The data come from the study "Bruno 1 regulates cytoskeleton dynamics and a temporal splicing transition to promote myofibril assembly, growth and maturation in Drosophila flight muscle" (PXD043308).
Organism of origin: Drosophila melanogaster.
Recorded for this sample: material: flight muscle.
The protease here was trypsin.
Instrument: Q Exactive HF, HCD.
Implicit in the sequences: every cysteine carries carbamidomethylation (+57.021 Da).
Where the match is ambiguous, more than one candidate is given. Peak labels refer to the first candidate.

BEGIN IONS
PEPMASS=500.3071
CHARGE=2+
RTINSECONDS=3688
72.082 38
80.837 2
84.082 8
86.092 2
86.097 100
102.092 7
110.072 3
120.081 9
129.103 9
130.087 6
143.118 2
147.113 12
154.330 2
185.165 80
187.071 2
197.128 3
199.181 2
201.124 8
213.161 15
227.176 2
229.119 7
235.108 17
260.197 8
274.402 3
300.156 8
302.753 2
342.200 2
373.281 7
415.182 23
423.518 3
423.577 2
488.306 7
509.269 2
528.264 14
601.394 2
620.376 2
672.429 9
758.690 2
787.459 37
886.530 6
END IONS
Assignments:
  86.10 Imm-L/I
  185.17 a2
  72.08 Imm-V
  787.46 y7
  415.18 internal-DAID
  213.16 b2
  147.11 y1
  672.43 y6
  129.10 y1-H2O
  300.16 internal-DAI
  260.20 y2
  84.08 Imm-K-NH3
  201.12 internal-ID-CO
  488.31 y4
  373.28 y3
  229.12 internal-ID
  130.09 y1-NH3
  886.53 y8
  601.39 y5
  187.07 internal-DA
  199.18 internal-LL-CO
  227.18 internal-LL
Plausible peptides:
1. LVDAIDLLK 99%
Modifications: none
Precursor error: -1.5 ppm
Matched intensity: 84%
Protein match: RE12806p (SmydA-3, Q9VKN9)
Residues: 458-466
Neutral mass: 998.600 Da